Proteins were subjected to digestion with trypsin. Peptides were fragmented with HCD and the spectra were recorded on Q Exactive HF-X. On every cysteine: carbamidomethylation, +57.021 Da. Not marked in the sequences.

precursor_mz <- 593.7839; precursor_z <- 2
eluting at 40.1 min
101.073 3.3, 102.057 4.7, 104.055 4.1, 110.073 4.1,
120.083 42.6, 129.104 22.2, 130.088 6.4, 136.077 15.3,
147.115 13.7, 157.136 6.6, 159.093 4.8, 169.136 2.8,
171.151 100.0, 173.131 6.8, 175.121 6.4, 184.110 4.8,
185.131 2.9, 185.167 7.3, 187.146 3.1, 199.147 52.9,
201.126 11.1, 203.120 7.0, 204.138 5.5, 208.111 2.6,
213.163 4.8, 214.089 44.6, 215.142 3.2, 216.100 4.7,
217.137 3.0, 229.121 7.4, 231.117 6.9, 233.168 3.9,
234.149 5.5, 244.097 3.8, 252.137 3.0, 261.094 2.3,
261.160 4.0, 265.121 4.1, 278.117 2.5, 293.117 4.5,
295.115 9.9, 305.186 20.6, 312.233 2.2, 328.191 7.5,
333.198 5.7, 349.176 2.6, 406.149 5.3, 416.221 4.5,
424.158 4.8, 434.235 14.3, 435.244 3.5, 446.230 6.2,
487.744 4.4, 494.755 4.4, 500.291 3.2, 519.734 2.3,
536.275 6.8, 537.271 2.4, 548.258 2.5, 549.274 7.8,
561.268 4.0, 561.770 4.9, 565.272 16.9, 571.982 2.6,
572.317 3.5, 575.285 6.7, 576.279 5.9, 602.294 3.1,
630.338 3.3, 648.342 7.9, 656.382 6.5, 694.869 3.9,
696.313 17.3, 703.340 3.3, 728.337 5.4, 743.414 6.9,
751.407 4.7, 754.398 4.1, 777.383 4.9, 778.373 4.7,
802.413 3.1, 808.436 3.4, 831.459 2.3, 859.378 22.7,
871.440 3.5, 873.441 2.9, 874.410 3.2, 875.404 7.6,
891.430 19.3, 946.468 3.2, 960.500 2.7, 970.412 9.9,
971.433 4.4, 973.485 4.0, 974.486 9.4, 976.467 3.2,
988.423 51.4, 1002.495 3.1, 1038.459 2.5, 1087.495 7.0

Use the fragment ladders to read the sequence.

Neutral precursor mass: 1185.553 Da, from m/z 593.7839 at charge 2+.

y fragments, read from the C-terminus, starting with one water and one proton (19.018):
y1 147.115: +128.097 = K
y2 204.138: +57.023 = G
y3 305.186: +101.048 = T
y5 565.272: +260.086 = a gap consistent with E + M
y6 696.313: +131.041 = M
y7 859.378: +163.065 = Y
y8 988.423: +129.045 = E
y9 1087.495: +99.072 = V
MH+ - last y ion: 99.07 = V

b ions read from the N-terminal end; the starting point is a proton (1.007):
b2 199.147: +198.140 = a mass that would fit V + V
b3 328.191: +129.044 = E

That gives VVEYM[gap 260.086]TGK; these steps do not settle the rest.

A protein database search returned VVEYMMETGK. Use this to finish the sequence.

The gap of 260.086 is ME, calculated 260.083.
The peptide's calculated mass is 1185.541 Da.

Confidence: secure, 99%
Explained peaks: 171.151 -> a(2), 199.147 -> b(2), 988.423 -> y(8), 859.378 -> y(7), 129.104 -> y(1)-18, 305.186 -> y(3), 696.313 -> y(6), 565.272 -> y(5), 136.077 -> Y immonium, 147.115 -> y(1), 201.126 -> int(VE-28), 970.412 -> y(8)-18, 328.191 -> b(3), 229.121 -> int(VE), 1087.495 -> y(9), 130.088 -> y(1)-17, 204.138 -> y(2), 406.149 -> int(EYM-18), 424.158 -> int(EYM), 102.057 -> E immonium, 416.221 -> y(4)-18, 293.117 -> int(EY), 104.055 -> M immonium, 265.121 -> int(EY-28), 261.094 -> int(ME)
Probably co-isolated: FM[Oxidation]NEVDTWK, 2+, precursor 593.28. Ions: 295.115 -> b(2), 333.198 -> y(2), 549.274 -> y(4), 648.342 -> y(5), 777.383 -> y(6), 891.430 -> y(7)